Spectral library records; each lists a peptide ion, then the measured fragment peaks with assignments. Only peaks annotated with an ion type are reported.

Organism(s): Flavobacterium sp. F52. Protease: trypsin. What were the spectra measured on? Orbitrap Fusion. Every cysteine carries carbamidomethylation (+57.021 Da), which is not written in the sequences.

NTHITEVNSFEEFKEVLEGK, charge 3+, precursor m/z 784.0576
333.176	7	y3
353.157	20	b3
438.242	6	a4
446.262	17	y4
455.224	8	b8^2
466.238	37	b4
489.731	7	b9-H2O^2
498.736	7	b9^2
567.284	10	b5
674.366	21	y6
677.853	7	y11^2
696.327	14	b6
712.357	91	y12-H2O^2
721.355	8	y12^2
746.038	8	y19^3
769.382	10	y13-H2O^2
777.394	7	b7-H2O
778.052	42	parent-H2O^3
778.381	100	y13^2
795.397	14	b7
827.912	19	y14^2
903.429	6	b15^2
934.451	7	y16-NH3^2
942.965	54	y16^2
943.465	68	y16^2 M+1
949.530	7	y8
952.951	8	b16^2
996.474	8	b9
999.508	21	y17^2
1068.033	14	y18^2
1074.016	19	b18^2
Match confidence: 99%

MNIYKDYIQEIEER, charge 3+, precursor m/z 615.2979
246.094	30	b2
359.176	12	b3
433.203	21	y3
505.216	7	b4-NH3
546.286	52	y4
657.319	7	y5-H2O
661.828	25	y10^2
675.330	72	y5
734.856	9	y11-NH3^2
743.363	46	y11^2
743.864	65	y11^2 M+1
765.355	13	b6
786.354	19	y6-NH3
790.893	7	y12-H2O^2
799.907	30	y12^2
803.388	100	y6
856.930	53	y13^2
911.393	16	b7-NH3
928.421	38	b7
1079.532	7	y8
Match confidence: 99%

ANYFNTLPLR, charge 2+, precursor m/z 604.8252
288.201	3	y2
321.158	3	a3
332.122	4	b3-NH3
349.150	23	b3
363.166	3	int FNT
368.228	11	y3-NH3
385.254	49	y3
425.181	9	int NYF
479.189	2	b4-NH3
498.338	26	y4
512.284	3	y8^2
581.377	3	y5-H2O
599.384	42	y5
695.419	7	y6-H2O
696.403	21	y6-NH3
713.427	100	y6
843.472	10	y7-NH3
860.495	66	y7
1023.559	18	y8
Match confidence: 99%

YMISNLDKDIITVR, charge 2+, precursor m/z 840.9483
267.114	23	a2
295.111	47	b2
315.165	10	int ISN
358.211	8	y3-NH3
488.316	11	y4
601.399	30	y5
637.358	68	y11^2
684.890	9	y12-H2O^2
693.900	100	y12^2
716.429	31	y6
722.355	21	b6
759.423	19	y13^2
831.945	25	parent-H2O^2
832.441	50	parent-NH3^2
844.524	20	y7
959.553	52	y8
1080.505	15	b9
1186.671	15	y10
1273.708	17	y11
Match confidence: 99%

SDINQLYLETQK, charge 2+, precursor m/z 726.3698
316.150	12	b3
356.192	13	int INQ
376.218	15	y3
430.191	13	b4
505.259	27	y4
541.220	23	b5-NH3
558.252	24	b5
560.282	10	y9-NH3^2
568.799	8	y9^2
618.341	31	y5
625.341	9	y10^2
643.334	10	a6
671.338	9	b6
717.360	35	parent-H2O^2
781.405	100	y6
894.489	29	y7
947.470	7	b8
1022.542	23	y8
1136.597	18	y9
Match confidence: 99%

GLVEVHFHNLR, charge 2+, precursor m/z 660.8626
288.201	5	y2
399.222	16	b4
402.242	6	y3
412.216	24	y6^2
461.752	14	y7^2
498.294	8	b5
522.274	6	y4-NH3
526.272	28	y8^2
539.304	36	y4
575.809	44	y9^2
607.355	13	a6
635.350	6	b6
652.353	23	parent-NH3^2
686.371	51	y5
782.415	10	b7
806.396	5	y6-NH3
823.431	100	y6
922.498	25	y7
1051.534	8	y8
1150.603	7	y9
Match confidence: 99%